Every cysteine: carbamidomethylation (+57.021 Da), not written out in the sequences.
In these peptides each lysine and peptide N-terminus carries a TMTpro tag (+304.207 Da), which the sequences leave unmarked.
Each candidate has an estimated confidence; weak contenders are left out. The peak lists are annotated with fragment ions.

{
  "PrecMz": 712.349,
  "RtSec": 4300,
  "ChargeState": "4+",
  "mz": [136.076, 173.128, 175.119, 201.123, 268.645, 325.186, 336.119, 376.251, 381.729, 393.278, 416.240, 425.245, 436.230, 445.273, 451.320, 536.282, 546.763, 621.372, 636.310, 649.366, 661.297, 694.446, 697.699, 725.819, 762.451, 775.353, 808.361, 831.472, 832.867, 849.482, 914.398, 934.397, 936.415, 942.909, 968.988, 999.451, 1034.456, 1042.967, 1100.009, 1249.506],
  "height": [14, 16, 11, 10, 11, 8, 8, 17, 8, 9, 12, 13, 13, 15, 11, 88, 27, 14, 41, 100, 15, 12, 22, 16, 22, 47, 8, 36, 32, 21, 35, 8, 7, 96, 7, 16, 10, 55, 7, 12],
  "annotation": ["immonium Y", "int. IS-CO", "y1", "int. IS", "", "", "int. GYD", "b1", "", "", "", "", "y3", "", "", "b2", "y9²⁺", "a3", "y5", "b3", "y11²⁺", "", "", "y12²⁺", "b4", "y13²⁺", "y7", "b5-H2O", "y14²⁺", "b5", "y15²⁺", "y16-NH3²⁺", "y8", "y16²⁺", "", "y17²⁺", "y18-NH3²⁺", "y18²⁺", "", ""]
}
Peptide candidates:
1. ACLISLGYDVENDRQGDAEFNR (99%)
Mods: only the fixed ones
Elemental formula: C114[13C]7H189N33[15N]2O42S
Explained intensity: 84%
Cleavages seen: 17 of 21
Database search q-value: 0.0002
Precursor neutral mass: 2845.367 Da
Residues whose order the peaks leave open: N12-D13, G16-D17, A18-E19, F20-N21

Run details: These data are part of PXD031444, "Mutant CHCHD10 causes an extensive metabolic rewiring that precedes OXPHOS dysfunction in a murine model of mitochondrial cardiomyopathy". Origin (species): Mus musculus. Sample details: material: heart. Proteins were subjected to digestion with trypsin. Recorded with HCD fragmentation (instrument: Orbitrap Fusion Lumos).